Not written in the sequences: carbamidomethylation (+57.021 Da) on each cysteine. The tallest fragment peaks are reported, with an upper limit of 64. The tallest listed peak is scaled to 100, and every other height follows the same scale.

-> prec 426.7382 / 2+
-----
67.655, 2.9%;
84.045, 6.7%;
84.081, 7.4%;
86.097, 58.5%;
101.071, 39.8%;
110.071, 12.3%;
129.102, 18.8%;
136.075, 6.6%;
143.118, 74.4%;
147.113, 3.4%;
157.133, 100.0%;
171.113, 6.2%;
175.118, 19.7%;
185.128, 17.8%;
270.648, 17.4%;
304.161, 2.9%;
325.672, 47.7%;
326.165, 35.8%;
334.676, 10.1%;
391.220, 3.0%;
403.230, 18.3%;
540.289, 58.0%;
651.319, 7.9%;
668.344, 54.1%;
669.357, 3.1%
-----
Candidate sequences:
1. AIQHVER, probability 99%
Mods: none
Monoisotopic mass: 851.4613 Da
Organism: Pseudomonas putida
Measured neutral mass: 851.462 Da
Stretches of unproven order: none
Peaks accounted for: imm E-18 84.045 | imm L/I 86.097 | imm Q 101.071 | imm H 110.071 | a(2) 157.133 | y(1) 175.118 | b(2) 185.128 | y(4)^2 270.648 | y(2) 304.161 | y(5)-18^2 325.672 | y(5)-17^2 326.165 | y(5)^2 334.676 | y(6)^2 391.220 | y(3) 403.230 | y(4) 540.289 | y(5)-17 651.319 | y(5) 668.344

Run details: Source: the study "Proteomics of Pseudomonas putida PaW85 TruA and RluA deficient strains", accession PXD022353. Taxon: Pseudomonas putida KT2440. Conditions of this sample: strain: PaW85 (KT2440 isogenic); material: whole cells; genotype: rluA deletion; medium: M9 glucose + casamino acids; time: mid-log phase. Enzyme used for proteolysis: trypsin. Instrument | LTQ Orbitrap XL.